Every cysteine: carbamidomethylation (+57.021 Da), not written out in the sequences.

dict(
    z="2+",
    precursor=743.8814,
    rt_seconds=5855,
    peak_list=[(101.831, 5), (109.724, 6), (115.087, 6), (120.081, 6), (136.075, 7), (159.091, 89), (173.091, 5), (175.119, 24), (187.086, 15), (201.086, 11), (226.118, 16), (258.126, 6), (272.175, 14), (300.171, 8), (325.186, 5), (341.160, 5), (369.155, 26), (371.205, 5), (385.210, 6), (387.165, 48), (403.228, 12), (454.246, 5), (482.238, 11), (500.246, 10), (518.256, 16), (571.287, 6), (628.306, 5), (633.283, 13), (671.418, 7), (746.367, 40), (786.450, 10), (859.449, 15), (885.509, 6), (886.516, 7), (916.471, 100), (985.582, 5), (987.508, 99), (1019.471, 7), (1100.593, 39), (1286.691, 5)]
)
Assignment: EAWLAGIIDDLDR
Reliability: 99%
Modifications: none
Molecular formula: C66H103N17O22
Mass error: +1.3 ppm
Share of listed intensity explained: 81%
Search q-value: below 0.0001
Measured neutral mass: 1485.748 Da
Order taken from the database: E1-A2, L11-D12
Interpreted peaks: 175.119 is y1, 403.228 is y3, 518.256 is y4, 633.283 is y5, 746.367 is y6, 859.449 is y7, 916.471 is y8, 987.508 is y9, 1100.593 is y10, 201.086 is b2, 387.165 is b3, 500.246 is b4, 571.287 is b5, 628.306 is b6, 369.155 is b3-H2O, 482.238 is b4-H2O, 173.091 is a2, 272.175 is internal-WL-CO, 300.171 is internal-WL, 371.205 is internal-AWL, 159.091 is imm. W

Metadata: The analysed material came from Marchantia polymorpha. The sample: run type: fraction series; material: thallus with rhizoids; pooled conditions: Tak-1, Tak-2, Mpfer-1, Mpmri-1; extract: strong cation exchange fractionation; fraction: SCX fraction 8. The digesting enzyme was trypsin. The peptide ions were fragmented by HCD; the mass spectrometer was Q Exactive Plus.